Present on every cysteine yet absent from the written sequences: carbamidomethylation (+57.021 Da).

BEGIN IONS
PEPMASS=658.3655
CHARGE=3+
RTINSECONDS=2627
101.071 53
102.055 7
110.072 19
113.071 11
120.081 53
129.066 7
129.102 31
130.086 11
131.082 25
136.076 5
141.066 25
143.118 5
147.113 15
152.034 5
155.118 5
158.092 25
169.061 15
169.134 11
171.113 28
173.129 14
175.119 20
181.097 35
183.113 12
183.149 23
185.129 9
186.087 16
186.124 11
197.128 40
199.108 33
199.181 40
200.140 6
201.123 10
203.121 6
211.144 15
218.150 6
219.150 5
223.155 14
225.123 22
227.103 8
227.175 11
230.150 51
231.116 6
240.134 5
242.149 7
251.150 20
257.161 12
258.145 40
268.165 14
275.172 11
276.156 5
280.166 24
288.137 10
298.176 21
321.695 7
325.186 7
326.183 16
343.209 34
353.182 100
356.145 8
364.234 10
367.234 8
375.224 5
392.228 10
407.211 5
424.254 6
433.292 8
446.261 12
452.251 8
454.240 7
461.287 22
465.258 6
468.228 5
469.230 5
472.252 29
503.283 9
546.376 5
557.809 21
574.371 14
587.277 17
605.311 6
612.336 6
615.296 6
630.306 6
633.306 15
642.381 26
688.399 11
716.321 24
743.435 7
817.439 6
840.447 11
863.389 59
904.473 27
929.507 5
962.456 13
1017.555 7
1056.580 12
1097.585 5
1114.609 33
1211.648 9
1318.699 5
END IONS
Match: ILPTVMGFPLSEGKLDQK
Estimated confidence: secure, 99%
Chemical formula: C90H149N21O26S | Calculated mass: 1972.0703 Da | Share of listed intensity explained: 25% | Bond coverage: 10 of 17 | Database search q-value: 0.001 | Species: Equus caballus | Neutral mass: 1972.075 Da
Fragment annotation: 147.113 [y(1)], 275.172 [y(2)], 503.283 [y(4)], 688.399 [y(6)], 817.439 [y(7)], 904.473 [y(8)], 1017.555 [y(9)], 1114.609 [y(10)], 557.809 [y(10)^2+], 1318.699 [y(12)], 227.175 [b(2)], 129.102 [y(1)-H2O], 130.086 [y(1)-NH3], 257.161 [y(2)-H2O], 258.145 [y(2)-NH3], 1097.585 [y(10)-NH3], 199.181 [a(2)], 101.071 [immonium Q], 102.055 [immonium E], 120.081 [immonium F]

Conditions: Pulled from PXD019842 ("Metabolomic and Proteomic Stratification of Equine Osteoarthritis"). The sample material stems from Equus caballus. Sample conditions: material: synovial fluid; extract: native (no depletion). Digested with trypsin. Source instrument: Q Exactive.